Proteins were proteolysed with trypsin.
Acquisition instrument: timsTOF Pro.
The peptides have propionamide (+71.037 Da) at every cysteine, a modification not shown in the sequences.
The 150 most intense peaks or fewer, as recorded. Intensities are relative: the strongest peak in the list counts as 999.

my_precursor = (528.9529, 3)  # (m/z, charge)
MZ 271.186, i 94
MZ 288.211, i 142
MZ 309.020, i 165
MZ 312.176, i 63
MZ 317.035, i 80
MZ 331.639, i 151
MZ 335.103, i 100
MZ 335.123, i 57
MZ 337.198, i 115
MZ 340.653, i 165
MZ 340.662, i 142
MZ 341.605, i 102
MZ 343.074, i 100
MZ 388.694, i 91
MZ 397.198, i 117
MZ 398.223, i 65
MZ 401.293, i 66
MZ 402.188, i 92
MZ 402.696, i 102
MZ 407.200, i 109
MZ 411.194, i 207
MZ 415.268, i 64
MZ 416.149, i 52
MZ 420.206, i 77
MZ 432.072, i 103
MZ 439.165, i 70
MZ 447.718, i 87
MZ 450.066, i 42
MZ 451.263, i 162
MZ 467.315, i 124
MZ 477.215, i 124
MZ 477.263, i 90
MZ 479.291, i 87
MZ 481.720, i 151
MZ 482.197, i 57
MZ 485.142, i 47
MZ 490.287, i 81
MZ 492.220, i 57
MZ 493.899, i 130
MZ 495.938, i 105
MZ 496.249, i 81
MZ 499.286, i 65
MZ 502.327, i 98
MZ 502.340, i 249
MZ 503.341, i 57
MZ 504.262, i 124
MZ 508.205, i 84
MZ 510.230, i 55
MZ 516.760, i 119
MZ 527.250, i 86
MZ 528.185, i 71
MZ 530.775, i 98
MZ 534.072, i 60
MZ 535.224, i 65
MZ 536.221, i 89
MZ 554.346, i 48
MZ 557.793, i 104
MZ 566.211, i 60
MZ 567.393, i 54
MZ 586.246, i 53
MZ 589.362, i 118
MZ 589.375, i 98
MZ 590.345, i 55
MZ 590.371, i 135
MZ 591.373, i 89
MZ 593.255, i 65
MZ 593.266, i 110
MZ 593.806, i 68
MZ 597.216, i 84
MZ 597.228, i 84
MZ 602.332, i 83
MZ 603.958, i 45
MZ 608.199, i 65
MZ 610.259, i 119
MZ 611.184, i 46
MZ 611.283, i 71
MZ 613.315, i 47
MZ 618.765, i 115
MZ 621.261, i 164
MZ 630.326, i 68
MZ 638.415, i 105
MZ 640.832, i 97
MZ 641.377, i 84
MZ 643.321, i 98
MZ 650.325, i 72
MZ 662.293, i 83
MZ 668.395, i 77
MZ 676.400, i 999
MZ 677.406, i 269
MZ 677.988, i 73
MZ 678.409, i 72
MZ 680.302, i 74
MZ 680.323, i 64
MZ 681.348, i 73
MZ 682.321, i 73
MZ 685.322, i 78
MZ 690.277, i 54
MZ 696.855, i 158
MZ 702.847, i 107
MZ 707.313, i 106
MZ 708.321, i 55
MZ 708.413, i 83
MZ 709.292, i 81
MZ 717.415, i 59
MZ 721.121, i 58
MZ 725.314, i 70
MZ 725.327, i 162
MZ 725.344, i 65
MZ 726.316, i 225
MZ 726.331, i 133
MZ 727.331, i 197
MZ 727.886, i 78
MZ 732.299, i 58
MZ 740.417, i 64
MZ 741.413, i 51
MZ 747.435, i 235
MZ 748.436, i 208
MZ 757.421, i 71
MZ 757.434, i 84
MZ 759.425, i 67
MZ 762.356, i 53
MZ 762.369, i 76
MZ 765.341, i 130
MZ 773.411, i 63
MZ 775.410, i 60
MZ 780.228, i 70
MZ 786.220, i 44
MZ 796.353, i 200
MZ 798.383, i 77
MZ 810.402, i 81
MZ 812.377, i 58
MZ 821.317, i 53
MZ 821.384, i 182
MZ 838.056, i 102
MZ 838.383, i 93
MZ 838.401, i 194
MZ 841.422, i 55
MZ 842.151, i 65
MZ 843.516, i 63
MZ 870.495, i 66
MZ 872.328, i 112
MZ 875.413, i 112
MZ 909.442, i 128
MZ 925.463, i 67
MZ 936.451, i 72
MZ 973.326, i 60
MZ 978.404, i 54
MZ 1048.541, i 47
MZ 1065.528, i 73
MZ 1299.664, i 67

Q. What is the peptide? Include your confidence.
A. KHEDTNLASSTLLR - 0.95

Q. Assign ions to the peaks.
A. 401.29 (y3+), 411.19 (b7-NH3++), 492.22 (b4-H2O+), 502.34 (y4+), 503.34 (y4+ M+1), 510.23 (b4+), 589.36 (y5+), 593.27 (b5-H2O+), 611.28 (b5+), 676.40 (y6+), 677.41 (y6+ M+1), 678.41 (y6+ M+2), 696.86 (b13-H2O++), 707.31 (b6-H2O+), 708.32 (b6-H2O+ M+1), 725.33 (b6+), 726.33 (b6+ M+1), 747.44 (y7+), 748.44 (y7+ M+1), 821.38 (b7-NH3+), 838.40 (b7+), 909.44 (b8+)

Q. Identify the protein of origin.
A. Beta-arrestin-1 (ARRB1, P49407), residues 294 to 307 (other genes whose proteins hold it: 1).

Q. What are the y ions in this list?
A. y3, y4, y5, y6 and y7.

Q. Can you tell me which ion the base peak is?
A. Ion y6+ is the peak at m/z 676.400: the last 6 residues (SSTLLR), charge 1+.